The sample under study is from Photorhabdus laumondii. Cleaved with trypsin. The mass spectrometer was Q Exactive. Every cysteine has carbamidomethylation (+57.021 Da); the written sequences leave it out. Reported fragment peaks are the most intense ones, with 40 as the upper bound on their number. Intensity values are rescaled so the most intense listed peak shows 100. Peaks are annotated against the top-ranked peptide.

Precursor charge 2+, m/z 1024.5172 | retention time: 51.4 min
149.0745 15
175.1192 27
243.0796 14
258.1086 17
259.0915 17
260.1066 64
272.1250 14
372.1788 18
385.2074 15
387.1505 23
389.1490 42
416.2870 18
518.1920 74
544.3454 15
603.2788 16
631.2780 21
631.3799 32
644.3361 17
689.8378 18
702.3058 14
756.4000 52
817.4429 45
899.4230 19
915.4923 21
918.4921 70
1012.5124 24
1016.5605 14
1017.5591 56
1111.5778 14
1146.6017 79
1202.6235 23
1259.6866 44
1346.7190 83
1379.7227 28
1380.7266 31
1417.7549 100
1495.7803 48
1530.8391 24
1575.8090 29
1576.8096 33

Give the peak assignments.
416.2870 → y4
544.3454 → y6
631.3799 → y7
817.4429 → y9
918.4921 → y10
1017.5591 → y11
1146.6017 → y12
1259.6866 → y13
1346.7190 → y14
1417.7549 → y15
1530.8391 → y16
260.1066 → b2
389.1490 → b3
518.1920 → b4
631.2780 → b5
243.0796 → b2-NH3
603.2788 → a5
258.1086 → int. QE
259.0915 → int. EE
372.1788 → int. EEI
387.1505 → int. QEE

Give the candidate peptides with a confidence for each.
MQEEIASLEVTGESGAGLVK
Reliability: near certain

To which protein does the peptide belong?
Nucleoid-associated protein plu3840 (plu3840, Q7N0P1), residues 24 to 43.

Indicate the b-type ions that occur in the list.
b2, b3, b4 and b5.

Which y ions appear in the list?
y4, y6, y7, y9, y10, y11, y12, y13, y14, y15 and y16.